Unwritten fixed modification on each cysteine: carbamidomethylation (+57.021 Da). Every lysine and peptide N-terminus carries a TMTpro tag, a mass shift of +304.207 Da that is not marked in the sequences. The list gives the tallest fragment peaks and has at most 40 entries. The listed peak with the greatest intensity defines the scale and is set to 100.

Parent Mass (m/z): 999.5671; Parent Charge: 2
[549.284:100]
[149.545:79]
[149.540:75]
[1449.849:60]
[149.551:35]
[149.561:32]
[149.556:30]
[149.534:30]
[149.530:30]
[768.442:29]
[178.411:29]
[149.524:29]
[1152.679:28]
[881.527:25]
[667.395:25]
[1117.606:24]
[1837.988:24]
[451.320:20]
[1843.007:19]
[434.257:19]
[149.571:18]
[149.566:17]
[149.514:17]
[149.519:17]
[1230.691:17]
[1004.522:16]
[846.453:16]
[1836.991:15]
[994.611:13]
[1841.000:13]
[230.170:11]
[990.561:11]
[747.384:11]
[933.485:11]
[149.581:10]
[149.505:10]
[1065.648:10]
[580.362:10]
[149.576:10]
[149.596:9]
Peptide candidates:
* EDPTVSALLTSEK (confident)
Theoretical neutral mass: 1997.1178 Da | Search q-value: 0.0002 | From protein: Glutathione S-transferase omega-1 (GSTO1, P78417) | Protein positions: 208-220 | Organism: Homo sapiens | Precursor neutral mass: 1997.120 Da | Residues whose order the peaks leave open: P3-T4
Fragment ions: y1 at 451.320; y2 at 580.362; y3 at 667.395; y4 at 768.442; y5 at 881.527; y6 at 994.611; y7 at 1065.648; y8 at 1152.679; y11 at 1449.849; b1 at 434.257; b2 at 549.284; b4 at 747.384; b5 at 846.453; b6 at 933.485; b7 at 1004.522; b8 at 1117.606; b9 at 1230.691; prec-H2O++ at 990.561

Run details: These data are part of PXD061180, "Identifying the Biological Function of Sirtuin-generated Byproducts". Species of origin: Homo sapiens. Sample details: strain: HCT116; material: cell lysate; extract: soluble fraction after 48-58 °C heat gradient; multiplexed treatments: water control, O-acetyl-ADP-ribose, ADP-ribose, nicotinamide, NAD, AMP (1 mM each). Proteins were cut into peptides with trypsin. Instrument and fragmentation method: Orbitrap Fusion Lumos, HCD.